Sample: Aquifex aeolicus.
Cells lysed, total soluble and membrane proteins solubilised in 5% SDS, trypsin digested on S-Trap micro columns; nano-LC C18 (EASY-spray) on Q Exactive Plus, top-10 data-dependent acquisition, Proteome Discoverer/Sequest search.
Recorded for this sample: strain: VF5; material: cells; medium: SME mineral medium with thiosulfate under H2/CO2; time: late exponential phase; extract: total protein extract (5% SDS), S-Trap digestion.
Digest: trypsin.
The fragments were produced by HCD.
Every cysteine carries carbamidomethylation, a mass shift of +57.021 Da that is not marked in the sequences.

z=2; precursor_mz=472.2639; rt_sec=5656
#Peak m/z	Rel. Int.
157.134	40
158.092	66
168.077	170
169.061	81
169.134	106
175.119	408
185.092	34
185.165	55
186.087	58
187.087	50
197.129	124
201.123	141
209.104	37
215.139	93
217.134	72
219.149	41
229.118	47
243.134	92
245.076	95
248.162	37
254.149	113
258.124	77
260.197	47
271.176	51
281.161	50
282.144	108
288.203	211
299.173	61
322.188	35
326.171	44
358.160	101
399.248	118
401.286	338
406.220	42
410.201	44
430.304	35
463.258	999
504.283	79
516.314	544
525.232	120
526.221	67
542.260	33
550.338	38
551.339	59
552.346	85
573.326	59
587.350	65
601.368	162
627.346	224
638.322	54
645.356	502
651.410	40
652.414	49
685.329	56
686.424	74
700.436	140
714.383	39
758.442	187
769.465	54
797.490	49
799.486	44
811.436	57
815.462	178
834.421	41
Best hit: QGLEDIIR - high
Mods: none | Formula: C40H70N12O14 | Calculated mass: 942.5134 Da | Cleavages seen: 7 of 7 | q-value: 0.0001
Labelled peaks:
mz,ion
463.258,p-H2O++
516.314,y4
645.356,y5
175.119,y1
401.286,y3
627.346,y5-H2O
288.203,y2
758.442,y6
815.462,y7
168.077,b2-H2O
201.123,int(DI-CO)
525.232,b5-H2O
282.144,b3-NH3
358.160,int(LED)
245.076,int(ED)
215.139,int(LE-CO)
243.134,int(LE)
169.061,b2-NH3
158.092,a2
299.173,b3
186.087,b2
271.176,a3
281.161,b3-H2O
229.118,int(DI)
410.201,b4-H2O